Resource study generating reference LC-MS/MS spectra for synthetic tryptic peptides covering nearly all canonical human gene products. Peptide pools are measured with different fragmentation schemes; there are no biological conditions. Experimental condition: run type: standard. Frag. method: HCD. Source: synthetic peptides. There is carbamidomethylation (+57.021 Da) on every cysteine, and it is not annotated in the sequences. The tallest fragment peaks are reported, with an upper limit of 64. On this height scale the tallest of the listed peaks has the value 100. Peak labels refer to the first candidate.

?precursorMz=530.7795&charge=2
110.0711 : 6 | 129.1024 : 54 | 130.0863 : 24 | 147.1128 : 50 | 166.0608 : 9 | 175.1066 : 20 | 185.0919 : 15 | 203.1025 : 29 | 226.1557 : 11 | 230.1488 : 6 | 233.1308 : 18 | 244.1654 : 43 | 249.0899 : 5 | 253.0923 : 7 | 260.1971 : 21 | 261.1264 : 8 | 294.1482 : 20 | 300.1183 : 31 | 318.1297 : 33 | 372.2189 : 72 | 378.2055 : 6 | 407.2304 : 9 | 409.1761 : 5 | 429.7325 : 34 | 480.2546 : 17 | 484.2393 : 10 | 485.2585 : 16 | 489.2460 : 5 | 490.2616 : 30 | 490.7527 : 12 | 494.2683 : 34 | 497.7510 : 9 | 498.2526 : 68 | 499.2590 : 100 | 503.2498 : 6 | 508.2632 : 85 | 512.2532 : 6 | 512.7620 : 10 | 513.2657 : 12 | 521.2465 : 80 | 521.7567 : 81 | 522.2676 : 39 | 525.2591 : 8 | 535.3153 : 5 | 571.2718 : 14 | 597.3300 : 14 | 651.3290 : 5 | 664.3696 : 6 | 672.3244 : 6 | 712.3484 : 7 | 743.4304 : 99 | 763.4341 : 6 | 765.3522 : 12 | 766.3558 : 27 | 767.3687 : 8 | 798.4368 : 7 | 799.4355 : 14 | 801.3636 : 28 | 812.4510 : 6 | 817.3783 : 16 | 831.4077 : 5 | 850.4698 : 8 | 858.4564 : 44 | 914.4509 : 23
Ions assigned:
147.1128: y1 +K
260.1971: y2 +I
743.4304: y6
372.2189: y6^2+
858.4564: y7 +D
429.7325: y7^2+
480.2546: y8^2+ +T
203.1025: b2 +TT
318.1297: b3 +D
672.3244: b6 +PKE
801.3636: b7 +E
914.4509: b8 +I
129.1024: y1-H2O
130.0863: y1-NH3
185.0919: b2-H2O
300.1183: b3-H2O
175.1066: a2
522.2676: parent-NH3^2+
484.2393: PKEE internal
Leading candidate: TTDPKEEIK (near certain)
Molecular formula: C45H77N11O18
Calculated mass: 1059.5448 Da
Precursor error: -0.3 ppm
Share of listed intensity explained: 43%
Bonds covered: 6 of 8
Neutral mass: 1059.544 Da